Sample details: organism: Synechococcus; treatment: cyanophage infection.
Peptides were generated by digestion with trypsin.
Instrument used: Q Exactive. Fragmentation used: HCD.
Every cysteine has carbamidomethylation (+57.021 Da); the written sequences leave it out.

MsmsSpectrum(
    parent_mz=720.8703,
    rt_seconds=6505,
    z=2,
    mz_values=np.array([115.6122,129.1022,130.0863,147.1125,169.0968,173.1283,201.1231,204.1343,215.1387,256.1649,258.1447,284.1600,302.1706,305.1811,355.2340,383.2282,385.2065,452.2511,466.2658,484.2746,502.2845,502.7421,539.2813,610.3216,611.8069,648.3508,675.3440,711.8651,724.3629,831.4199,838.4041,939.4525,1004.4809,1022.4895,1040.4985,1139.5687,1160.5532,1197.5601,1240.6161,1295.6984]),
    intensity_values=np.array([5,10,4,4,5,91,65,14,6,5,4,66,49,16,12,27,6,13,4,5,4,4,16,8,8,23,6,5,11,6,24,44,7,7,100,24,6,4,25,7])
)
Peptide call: SLTVTTNNASFTGK (prob. 0.99)
Chemical formula: C61H101N17O23 | Precursor error: +0.3 ppm | Explained intensity: 87% | Bonds covered: 12 of 13 | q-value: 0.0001
Peak annotations: y(1)-H2O at 129.1022, y(1)-NH3 at 130.0863, y(1) at 147.1125, a(2) at 173.1283, b(2) at 201.1231, y(2) at 204.1343, LT internal at 215.1387, b(3)-H2O at 284.1600, b(3) at 302.1706, y(3) at 305.1811, b(4)-H2O at 383.2282, y(4) at 452.2511, b(5)-H2O at 484.2746, b(5) at 502.2845, y(5) at 539.2813, y(6) at 610.3216, y(12)-H2O++ at 611.8069, precursor-H2O++ at 711.8651, y(7) at 724.3629, b(8) at 831.4199, y(8) at 838.4041, y(9) at 939.4525, y(10)-H2O at 1022.4895, y(10) at 1040.4985, y(11) at 1139.5687, y(12) at 1240.6161